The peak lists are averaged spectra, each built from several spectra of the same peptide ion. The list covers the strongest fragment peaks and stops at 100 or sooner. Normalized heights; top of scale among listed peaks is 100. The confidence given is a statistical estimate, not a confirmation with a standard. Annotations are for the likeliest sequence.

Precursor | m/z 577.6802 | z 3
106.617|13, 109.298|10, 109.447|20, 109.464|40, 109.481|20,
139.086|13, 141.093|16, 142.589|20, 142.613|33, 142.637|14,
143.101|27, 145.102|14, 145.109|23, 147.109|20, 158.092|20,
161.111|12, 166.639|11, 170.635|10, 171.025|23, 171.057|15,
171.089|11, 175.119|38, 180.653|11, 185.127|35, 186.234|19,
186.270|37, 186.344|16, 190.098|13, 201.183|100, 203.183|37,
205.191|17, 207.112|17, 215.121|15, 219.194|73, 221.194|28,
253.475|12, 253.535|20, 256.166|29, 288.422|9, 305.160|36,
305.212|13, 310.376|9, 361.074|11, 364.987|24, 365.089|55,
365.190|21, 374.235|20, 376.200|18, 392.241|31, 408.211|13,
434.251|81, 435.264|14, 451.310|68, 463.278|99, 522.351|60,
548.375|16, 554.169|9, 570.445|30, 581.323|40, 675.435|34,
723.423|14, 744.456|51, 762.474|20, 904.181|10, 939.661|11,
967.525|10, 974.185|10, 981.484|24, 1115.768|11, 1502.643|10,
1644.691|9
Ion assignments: 305.212 cleaved tag, 392.241 b1, 451.310 y1, 463.278 b2, 548.375 a3, 675.435 b4, 723.423 y4, 744.456 b5-18, 762.474 b5
Putative IDs: {"(itraq8)-SALVSFVSANK(itraq8)": "95%"}
Modified residues: an iTRAQ 8-plex tag on the N-terminus and an iTRAQ 8-plex tag on K11 | Molecular formula: C64[13C]14H131N19[15N]2O22 | Intensity explained: 19% | Bond coverage: 6 of 10 | Source protein: Protein disulfide isomerase-like 1-4 (PDIL1-4, Q9FF55) | Residues: 301-311 | Species: Arabidopsis thaliana | Residues the ladder does not order: L3-V4, F6-V7, S8-N10

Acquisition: The sample under study is from Arabidopsis thaliana. Precursors were fragmented using HCD.